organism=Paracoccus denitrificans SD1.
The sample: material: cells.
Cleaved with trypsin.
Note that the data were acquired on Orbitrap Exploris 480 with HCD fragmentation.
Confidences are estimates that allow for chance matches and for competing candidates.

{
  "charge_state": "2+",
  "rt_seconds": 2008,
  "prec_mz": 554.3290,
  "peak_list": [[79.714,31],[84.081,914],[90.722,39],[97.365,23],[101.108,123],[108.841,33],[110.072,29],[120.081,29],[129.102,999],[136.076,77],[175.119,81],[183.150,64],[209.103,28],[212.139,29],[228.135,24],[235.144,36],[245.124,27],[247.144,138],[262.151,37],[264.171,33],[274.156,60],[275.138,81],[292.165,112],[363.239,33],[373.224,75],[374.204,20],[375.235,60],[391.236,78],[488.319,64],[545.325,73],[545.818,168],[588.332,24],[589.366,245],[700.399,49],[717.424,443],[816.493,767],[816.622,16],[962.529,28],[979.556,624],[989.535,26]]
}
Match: KYVQTLLSR
Probability: 99%
Other possibilities: none found
Formula: C50H86N14O14; Calculated monoisotopic mass: 1106.6448 Da; Precursor error: -1.2 ppm; Cleavages seen: 8 of 8; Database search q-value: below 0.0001; Source protein: Polysaccharide biosynthesis protein CapD (Pden_0093, A1AY66); Organism: Paracoccus denitrificans; Residues the ladder does not order: none
Peak annotations: 84.081 is K-NH3 immonium, 816.493 is y7, 979.556 is y8, 717.424 is y6, 589.366 is y5, 545.818 is p-NH3++, 101.108 is a1, 292.165 is b2, 275.138 is b2-NH3, 175.119 is y1, 391.236 is b3, 136.076 is Y immonium, 373.224 is b3-H2O, 545.325 is p-H2O++, 488.319 is y4, 375.235 is y3, 274.156 is b2-H2O, 700.399 is y6-NH3, 262.151 is y2, 264.171 is a2, 363.239 is a3, 962.529 is y8-NH3, 245.124 is y2-NH3, 228.135 is internal VQ, 374.204 is b3-NH3